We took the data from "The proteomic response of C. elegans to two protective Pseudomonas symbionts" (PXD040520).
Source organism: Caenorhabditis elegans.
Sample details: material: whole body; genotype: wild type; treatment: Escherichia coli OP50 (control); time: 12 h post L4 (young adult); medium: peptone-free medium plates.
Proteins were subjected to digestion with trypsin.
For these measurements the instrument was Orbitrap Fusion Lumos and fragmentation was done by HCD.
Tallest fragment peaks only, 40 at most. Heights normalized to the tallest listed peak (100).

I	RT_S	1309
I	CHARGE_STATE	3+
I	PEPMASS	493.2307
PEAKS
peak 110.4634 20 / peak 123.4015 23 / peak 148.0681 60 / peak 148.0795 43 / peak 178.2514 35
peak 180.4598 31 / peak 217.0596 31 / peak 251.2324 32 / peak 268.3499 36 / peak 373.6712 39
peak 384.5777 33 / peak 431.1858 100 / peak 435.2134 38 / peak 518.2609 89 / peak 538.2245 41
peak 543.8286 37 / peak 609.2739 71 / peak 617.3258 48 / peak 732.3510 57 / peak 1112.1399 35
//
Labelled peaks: 373.6712 [b6^2+]; 431.1858 [b7^2+]; 435.2134 [y7^2+]; 518.2609 [y4]; 538.2245 [b9^2+]; 609.2739 [b5]; 617.3258 [y5]; 732.3510 [y6]
Peptide: AHREDHDVDLDR (90%)
Theoretical neutral mass: 1476.6706 Da
Error: -0.2 ppm
Matched intensity: 54%
From protein: Intermediate filament protein ifc-2 (ifc-2, Q21067)
Protein positions: 148-159
Species: Caenorhabditis elegans